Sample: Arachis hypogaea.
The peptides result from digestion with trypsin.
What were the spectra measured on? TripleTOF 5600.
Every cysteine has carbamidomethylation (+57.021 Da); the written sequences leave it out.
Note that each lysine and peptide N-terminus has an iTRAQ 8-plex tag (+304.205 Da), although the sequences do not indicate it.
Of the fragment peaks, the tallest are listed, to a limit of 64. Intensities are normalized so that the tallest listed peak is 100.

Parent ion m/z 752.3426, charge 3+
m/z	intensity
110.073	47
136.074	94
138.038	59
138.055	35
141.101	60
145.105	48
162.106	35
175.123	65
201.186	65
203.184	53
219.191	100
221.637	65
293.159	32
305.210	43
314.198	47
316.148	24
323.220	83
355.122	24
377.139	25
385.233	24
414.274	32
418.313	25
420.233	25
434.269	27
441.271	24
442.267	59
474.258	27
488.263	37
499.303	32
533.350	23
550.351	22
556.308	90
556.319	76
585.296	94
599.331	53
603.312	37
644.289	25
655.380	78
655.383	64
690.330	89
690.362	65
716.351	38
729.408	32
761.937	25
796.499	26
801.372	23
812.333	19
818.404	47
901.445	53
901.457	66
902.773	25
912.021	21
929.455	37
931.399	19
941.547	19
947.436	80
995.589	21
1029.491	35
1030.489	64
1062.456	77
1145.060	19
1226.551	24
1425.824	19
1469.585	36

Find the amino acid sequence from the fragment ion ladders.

The precursor at m/z 752.3426, charge 3+, has a neutral mass of 2254.006 Da.

y series from the C-terminal end, starting value H2O + H+ (19.018):
y(n) 474.258: +455.240 = unidentified residues
y(n) 603.312: +129.054 = E
y(n) 690.330: +87.018 = S
y(n) 818.404: +128.074 = Q
y(n) 947.436: +129.032 = E
y(n) 1062.456: +115.020 = D
y(n) 1469.585: +407.129 = unidentified residues
Gap from the last y ion to MH+: 785.43 = unidentified residues

Reading the b ions from the N-terminus, with a proton (1.007) as the start:
b1 442.267: +441.260 = H with the terminal +304.21
b2 556.319: +114.052 = N
b3 655.383: +99.064 = V
b5 901.445: +246.062 = a gap that could be D + M
b6 1030.489: +129.044 = E

Across the two ladders, b 655.383 to the complement of y 1469.585: 131.05 = M
Across the two ladders, b 901.445 to the complement of y 1469.585: 115.01 = D
Across the two ladders, b 1030.489 to the complement of y 1062.456: 163.08 = Y

Together the steps give HNVMDEYDEQSE{455.240}, with each open stretch written as its mass.

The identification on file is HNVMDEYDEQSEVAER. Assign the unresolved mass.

455.240: VAER, 455.249 by calculation
The whole peptide comes to 2254.011 Da, against 2254.006 measured.

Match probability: 99%
Labelled peaks: 474.258 y4, 603.312 y5, 690.330 y6, 818.404 y7, 947.436 y8, 1062.456 y9, 1469.585 y12, 442.267 b1, 221.637 b1++, 556.319 b2, 655.383 b3, 901.445 b5, 1030.489 b6, 585.296 y5-H2O, 801.372 y7-NH3, 414.274 a1, 316.148 internal SEV, 110.073 immonium H, 136.074 immonium Y, 305.210 tag ion